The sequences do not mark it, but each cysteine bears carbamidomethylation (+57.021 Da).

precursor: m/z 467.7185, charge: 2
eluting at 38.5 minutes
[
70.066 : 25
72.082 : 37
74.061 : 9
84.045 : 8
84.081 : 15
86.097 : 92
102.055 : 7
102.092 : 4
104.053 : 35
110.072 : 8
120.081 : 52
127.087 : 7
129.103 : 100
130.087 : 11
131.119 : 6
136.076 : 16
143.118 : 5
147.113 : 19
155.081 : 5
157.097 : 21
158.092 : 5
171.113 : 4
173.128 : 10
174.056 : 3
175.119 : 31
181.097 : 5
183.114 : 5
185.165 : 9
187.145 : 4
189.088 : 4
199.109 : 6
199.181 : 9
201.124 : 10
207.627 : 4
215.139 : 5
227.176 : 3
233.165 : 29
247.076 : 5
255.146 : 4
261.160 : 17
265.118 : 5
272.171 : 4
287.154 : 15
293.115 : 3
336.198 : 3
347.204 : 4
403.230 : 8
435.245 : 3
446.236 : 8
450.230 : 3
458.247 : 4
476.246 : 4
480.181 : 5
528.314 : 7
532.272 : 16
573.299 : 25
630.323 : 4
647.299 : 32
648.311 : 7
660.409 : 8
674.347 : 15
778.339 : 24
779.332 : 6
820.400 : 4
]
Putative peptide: GVMDEVER 99%
Mods: none
Elemental formula: C37H63N11O15S
Cleavages seen: 5 of 7
Protein: 26S proteasome subunit like protein (Esi_0280_0027, D7FUW8)
Organism: Ectocarpus siliculosus
Measured neutral mass: 933.422 Da
Order not shown by the fragments: G1-V2, V6-E7
What each peak is: 129.103 a2, 72.082 V immonium, 104.053 M immonium, 647.299 y5, 175.119 y1, 778.339 y6, 157.097 b2, 532.272 y4, 84.045 E-H2O immonium, 403.230 y3, 102.055 E immonium, 158.092 y1-NH3

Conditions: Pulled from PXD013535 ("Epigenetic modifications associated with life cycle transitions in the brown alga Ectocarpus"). Source organism: Ectocarpus siliculosus. Sample details: strain: Ec32; material: histones from isolated nuclei; extract: acid-extracted histones, SDS-PAGE gel band, protease digest. Proteins were cut into peptides with trypsin. Acquisition: HCD on Q Exactive HF-X.